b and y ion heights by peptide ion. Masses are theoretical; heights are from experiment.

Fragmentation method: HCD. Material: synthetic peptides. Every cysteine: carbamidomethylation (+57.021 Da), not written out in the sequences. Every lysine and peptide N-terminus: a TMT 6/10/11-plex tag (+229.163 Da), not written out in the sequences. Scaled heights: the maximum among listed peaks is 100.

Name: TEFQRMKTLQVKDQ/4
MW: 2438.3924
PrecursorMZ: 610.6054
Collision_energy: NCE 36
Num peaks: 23
147.076 33 y1
262.103 33 y2
331.218 11 b1
446.248 44 b5^2
460.260 100 b2
473.297 11 y8^3
531.978 33 b9^3
569.011 11 y10^3
574.664 56 b10^3
607.329 56 b3
607.687 33 b11^3
619.361 89 y3
660.720 56 y12^3
703.735 22 y13^3
709.443 22 y8^2
718.430 78 y4
726.773 22 b12^3
735.387 22 b4
765.115 22 b13^3
774.963 44 y9^2
846.488 33 y5
861.492 22 b10^2
959.572 11 y6

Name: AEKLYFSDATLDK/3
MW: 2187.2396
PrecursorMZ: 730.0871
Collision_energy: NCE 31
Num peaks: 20
376.276 39 y1
394.258 7 b3^2
430.250 5 b2
450.800 14 b4^2
491.303 17 y2
532.331 35 b5^2
604.387 22 y3
605.865 26 b6^2
649.381 13 b7^2
705.434 19 y4
706.895 100 b8^2
742.414 26 b9^2
776.472 37 y5
792.937 30 b10^2
849.479 17 b11^2
891.498 9 y6
906.993 40 b12^2
944.527 7 y12^2
978.531 14 y7
1125.599 7 y8

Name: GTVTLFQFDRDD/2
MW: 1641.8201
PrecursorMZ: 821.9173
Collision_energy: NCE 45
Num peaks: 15
134.045 3 y1
249.072 4 y2
287.192 29 b1
388.239 60 b2
405.173 72 y3
487.308 58 b3
520.200 8 y4
588.355 100 b4
667.268 7 y5
701.440 50 b5
795.327 6 y6
848.508 14 b6
942.395 7 y7
976.567 4 b7
1255.595 4 y10

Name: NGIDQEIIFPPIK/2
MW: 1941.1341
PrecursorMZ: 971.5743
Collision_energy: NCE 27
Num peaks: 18
344.213 5 b1
376.276 19 y1
401.235 2 b2
514.319 6 b3
586.413 8 y3
629.346 37 b4
683.465 100 y4
757.404 5 b5
830.534 31 y5
886.447 15 b6
999.531 20 b7
1056.702 7 y7
1112.615 24 b8
1185.745 3 y8
1259.683 43 b9
1313.803 10 y9
1428.830 2 y10
1566.873 2 b12

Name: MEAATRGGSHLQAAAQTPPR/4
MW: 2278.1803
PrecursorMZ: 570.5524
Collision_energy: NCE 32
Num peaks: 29
175.119 4 y1
185.116 3 y3^2
272.172 4 y2
369.224 21 y3
409.875 20 b10^3
447.570 9 b11^3
470.272 24 y4
490.253 85 b2
513.935 68 b13^3
526.796 3 y10^2
537.614 35 b14^3
545.779 12 b9^2
561.290 17 b3
597.319 3 y18^3
598.331 25 y5
603.979 5 b16^3
614.309 100 b10^2
632.328 3 b4
637.662 4 b17^3
669.368 32 y6
670.851 52 b11^2
734.880 12 b12^2
740.405 27 y7
770.399 8 b13^2
805.917 6 b14^2
811.442 35 y8
841.436 7 b15^2
905.465 3 b16^2
939.501 11 y9

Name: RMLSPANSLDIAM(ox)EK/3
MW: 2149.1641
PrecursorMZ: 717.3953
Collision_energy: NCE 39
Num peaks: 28
193.639 2 b1^2
259.160 1 b2^2
315.702 1 b3^2
326.681 3 y3^2
359.218 5 b4^2
362.199 2 y4^2
376.276 34 y1
386.271 4 b1
407.744 3 b5^2
443.263 10 b6^2
500.284 41 b7^2
505.318 29 y2
517.312 2 b2
543.800 30 b8^2
600.342 7 b9^2
630.396 3 b3
652.354 9 y3
657.856 100 b10^2
714.398 6 b11^2
717.428 14 b4
723.391 10 y4
749.916 4 b12^2
836.475 2 y5
885.518 5 b6
951.502 3 y6
999.561 4 b7
1086.593 3 b8
1314.704 9 b10

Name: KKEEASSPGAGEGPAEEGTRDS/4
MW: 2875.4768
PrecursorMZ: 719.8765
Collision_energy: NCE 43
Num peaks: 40
106.050 1 y1
358.581 4 b3^3
377.178 7 y3
401.595 10 b4^3
425.274 10 b5^3
454.285 20 b6^3
472.847 7 b2^2
478.226 9 y4
481.215 18 y9^2
483.296 36 b7^3
509.725 3 y10^2
515.647 4 b8^3
534.654 77 b9^3
535.247 88 y5
537.368 18 b3^2
558.333 23 b10^3
577.340 25 b11^3
587.428 7 b1
601.889 41 b4^2
620.354 5 b12^3
637.408 29 b5^2
639.361 6 b13^3
664.290 74 y6
680.924 57 b6^2
724.440 99 b7^2
772.966 5 b8^2
793.332 77 y7
801.477 100 b9^2
836.995 42 b10^2
864.369 74 y8
865.506 41 b11^2
930.028 25 b12^2
958.538 31 b13^2
961.422 54 y9
1018.444 47 y10
1147.486 5 y11
1204.508 11 y12
1332.566 5 y14
1360.840 3 b6
1447.872 6 b7

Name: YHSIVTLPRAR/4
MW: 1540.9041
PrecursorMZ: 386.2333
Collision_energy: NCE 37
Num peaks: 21
175.119 28 y1
246.156 11 y2
250.159 22 y4^2
265.650 45 b2^2
306.701 14 y5^2
309.166 28 b3^2
357.224 41 y6^2
365.708 4 b4^2
383.900 1 y10^3
393.234 100 b1
402.257 2 y3
406.759 82 y7^2
463.301 18 y8^2
499.310 22 y4
506.817 17 y9^2
530.292 24 b2
612.394 6 y5
617.324 11 b3
713.442 11 y6
730.409 1 b4
812.510 4 y7

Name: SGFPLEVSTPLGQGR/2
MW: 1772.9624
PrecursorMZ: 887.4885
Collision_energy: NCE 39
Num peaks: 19
175.119 32 y1
232.140 9 y2
317.202 27 b1
374.224 52 b2
417.220 12 y4
521.292 100 b3
618.345 11 b4
627.357 28 y6
728.405 13 y7
731.429 22 b5
815.437 19 y8
860.472 48 b6
914.505 36 y9
959.540 16 b7
1043.548 20 y10
1046.572 13 b8
1147.620 9 b9
1253.685 85 y12
1457.775 13 y14

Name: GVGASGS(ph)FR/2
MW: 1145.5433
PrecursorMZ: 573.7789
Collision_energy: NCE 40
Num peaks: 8
175.119 100 y1
287.192 35 b1
322.187 52 y2
386.260 29 b2
443.282 28 b3
514.319 62 b4
601.351 44 b5
658.372 17 b6

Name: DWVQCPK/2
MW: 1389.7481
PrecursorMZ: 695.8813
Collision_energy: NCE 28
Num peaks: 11
345.197 79 b1
376.276 15 y1
473.328 100 y2
531.276 45 b2
630.345 69 b3
633.359 50 y3
758.403 44 b4
761.418 66 y4
860.486 26 y5
918.434 42 b5
1046.565 32 y6

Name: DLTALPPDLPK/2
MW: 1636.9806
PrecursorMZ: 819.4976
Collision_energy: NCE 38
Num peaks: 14
345.197 24 b1
376.276 26 y1
448.276 12 y6^2
458.281 19 b2
473.328 79 y2
559.329 37 b3
586.413 38 y3
630.366 100 b4
701.440 8 y4
743.450 74 b5
798.492 17 y5
895.545 91 y6
1008.629 5 y7
1052.583 5 b8

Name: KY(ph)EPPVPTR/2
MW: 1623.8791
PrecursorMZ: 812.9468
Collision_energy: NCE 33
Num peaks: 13
175.119 21 y1
276.167 2 y2
373.219 55 y3
528.780 3 b4^2
569.341 6 y5
587.428 7 b1
626.841 17 b6^2
666.393 100 y6
795.436 7 y7
830.458 4 b2
959.500 68 b3
1038.466 4 y8
1252.674 31 b6

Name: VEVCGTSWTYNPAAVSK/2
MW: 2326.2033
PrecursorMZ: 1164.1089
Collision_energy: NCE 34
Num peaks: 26
329.239 30 b1
376.276 29 y1
458.281 56 b2
463.308 78 y2
557.350 35 b3
562.376 36 y3
633.413 31 y4
704.450 5 y5
717.380 25 b4
774.402 13 b5
801.503 100 y6
875.449 24 b6
915.546 29 y7
962.481 26 b7
1078.609 18 y8
1148.561 15 b8
1179.657 23 y9
1249.608 21 b9
1365.736 12 y10
1412.672 14 b10
1452.768 11 y11
1526.715 31 b11
1610.838 4 y13
1694.805 4 b13
1765.842 3 b14
1864.910 4 b15